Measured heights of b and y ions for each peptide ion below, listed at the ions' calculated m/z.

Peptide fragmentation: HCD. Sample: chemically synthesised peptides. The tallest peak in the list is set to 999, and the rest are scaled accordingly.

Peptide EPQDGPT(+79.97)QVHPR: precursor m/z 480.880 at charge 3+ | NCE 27
175.12 70 y1
205.12 60 y3^2
227.10 20 b2
254.65 50 y4^2
272.17 759 y2
318.68 50 y5^2
355.16 20 b3
409.23 609 y3
457.72 230 y7^2
486.23 999 y8^2
508.30 250 y4
543.74 490 y9^2
607.77 50 y10^2
636.36 170 y5
817.37 20 y6

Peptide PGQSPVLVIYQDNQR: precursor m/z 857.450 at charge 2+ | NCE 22
175.12 30 y1
283.14 290 b3
303.18 30 y2
370.17 599 b4
417.22 250 y3
467.22 30 b5
532.25 110 y4
566.29 250 b6
660.31 200 y5
672.87 140 y11^2
679.38 340 b7
716.38 80 y12^2
778.45 539 b8
780.41 140 y13^2
808.92 120 y14^2
823.37 679 y6
891.53 420 b9
936.45 909 y7
1035.52 569 y8
1054.59 120 b10
1148.61 370 y9
1182.65 60 b11
1247.67 70 y10
1297.68 140 b12
1344.73 999 y11
1431.76 330 y12

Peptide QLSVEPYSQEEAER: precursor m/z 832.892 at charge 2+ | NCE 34
175.12 150 y1
242.15 170 b2
304.16 20 y2
329.18 100 b3
375.20 110 y3
504.24 100 y4
554.75 40 y9^2
633.28 50 y5
761.34 40 y6
848.37 180 y7
1011.44 90 y8
1108.49 999 y9
1237.53 220 y10
1336.60 90 y11
1423.63 270 y12
1536.72 10 y13

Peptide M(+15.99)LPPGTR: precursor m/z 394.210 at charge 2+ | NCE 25
175.12 50 y1
261.13 160 b2
264.15 460 y5^2
358.18 10 b3
430.24 140 y4
527.29 999 y5
640.38 10 y6